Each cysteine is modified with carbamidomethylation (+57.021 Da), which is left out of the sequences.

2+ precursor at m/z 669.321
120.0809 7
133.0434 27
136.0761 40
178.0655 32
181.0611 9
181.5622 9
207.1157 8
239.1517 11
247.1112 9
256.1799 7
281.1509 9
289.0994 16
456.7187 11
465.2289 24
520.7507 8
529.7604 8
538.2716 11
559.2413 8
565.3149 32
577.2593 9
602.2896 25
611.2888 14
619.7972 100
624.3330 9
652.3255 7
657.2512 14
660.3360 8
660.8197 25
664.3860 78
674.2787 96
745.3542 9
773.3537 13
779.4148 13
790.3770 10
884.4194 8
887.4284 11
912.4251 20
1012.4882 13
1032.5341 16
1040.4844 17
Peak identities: 281.1509 [y2 +YV]; 565.3149 [y4 +RQ]; 664.3860 [y5 +V]; 779.4148 [y6 +D]; 289.0994 [b2 +CQ]; 559.2413 [b4 +NR]; 674.2787 [b5 +D]; 773.3537 [b6 +V]; 465.2289 [b7(2+) +R]; 1032.5341 [y8-NH3]; 657.2512 [b5-NH3]; 912.4251 [b7-NH3]; 456.7187 [b7-NH3(2+)]; 1040.4844 [b8-NH3]; 520.7507 [b8-NH3(2+)]; 133.0434 [a1]; 745.3542 [a6]; 660.3360 [precursor-H2O(2+)]; 660.8197 [precursor-NH3(2+)]; 256.1799 [int VR]; 136.0761 [Y immonium]
Peptide call: CQNRDVRQYV (confidence 99%)
Modifications: only the fixed ones
Molecular formula: C54H88N20O18S
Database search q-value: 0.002
Protein: Lysozyme C (LYZ, P61626)
Organism: Homo sapiens
Measured neutral mass: 1336.627 Da
Residues the ladder does not order: C1-Q2, N3-R4, Y9-V10

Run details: The sample was sourced from Homo sapiens. Endogenous (native) tear fluid peptides were profiled to characterise circulating O-glycopeptides and how O-glycan proximity affects proteolytic cleavage. Tear fluid from two individual donors and one pooled sample was analysed label-free without enzymatic digestion. Sample details: material: tear fluid; extract: endogenous peptides (10 kDa filtrate). The experiment did not involve protease digestion of the sample. Peptides were fragmented with HCD and the spectra were recorded on Orbitrap Eclipse.